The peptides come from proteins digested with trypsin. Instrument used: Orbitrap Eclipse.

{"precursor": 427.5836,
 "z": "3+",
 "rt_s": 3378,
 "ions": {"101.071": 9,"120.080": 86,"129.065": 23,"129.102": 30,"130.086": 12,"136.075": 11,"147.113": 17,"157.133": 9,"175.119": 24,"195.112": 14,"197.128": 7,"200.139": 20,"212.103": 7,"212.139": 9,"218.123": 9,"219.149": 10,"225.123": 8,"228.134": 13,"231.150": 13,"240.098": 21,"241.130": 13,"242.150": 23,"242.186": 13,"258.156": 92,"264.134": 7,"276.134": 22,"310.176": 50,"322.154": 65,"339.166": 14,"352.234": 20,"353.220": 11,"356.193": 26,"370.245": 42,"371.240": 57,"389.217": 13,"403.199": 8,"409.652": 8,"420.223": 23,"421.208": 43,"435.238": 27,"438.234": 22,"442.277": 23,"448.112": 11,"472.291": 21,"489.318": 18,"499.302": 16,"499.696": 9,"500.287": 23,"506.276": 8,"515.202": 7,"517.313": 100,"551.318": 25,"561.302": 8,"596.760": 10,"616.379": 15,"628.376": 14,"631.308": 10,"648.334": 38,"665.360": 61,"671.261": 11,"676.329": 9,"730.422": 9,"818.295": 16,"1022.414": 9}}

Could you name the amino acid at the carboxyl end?
K, that is, lysine.

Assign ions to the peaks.
m/z 147.113: y1
m/z 310.176: y2
m/z 438.234: y3
m/z 551.318: y4
m/z 665.360: y5
m/z 242.186: b2
m/z 370.245: b3
m/z 517.313: b4
m/z 616.379: b5
m/z 730.422: b6
m/z 129.102: y1-18
m/z 130.086: y1-17
m/z 420.223: y3-18
m/z 421.208: y3-17
m/z 648.334: y5-17
m/z 352.234: b3-18
m/z 353.220: b3-17
m/z 499.302: b4-18
m/z 500.287: b4-17
m/z 489.318: a4
m/z 200.139: int(NL-28)
m/z 228.134: int(NL)
m/z 242.150: int(LQ)
m/z 276.134: int(QF)
m/z 356.193: int(NLQ)
m/z 389.217: int(LQF)
m/z 101.071: immonium Q
m/z 120.080: immonium F
m/z 136.075: immonium Y

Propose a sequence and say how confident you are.
KLQFVNLQYK, probability 99%

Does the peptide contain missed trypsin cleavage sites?
Missed cleavage count: 1; located after K1.

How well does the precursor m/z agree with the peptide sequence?
That is an error of +0.1 ppm, since the calculated m/z is 427.5836.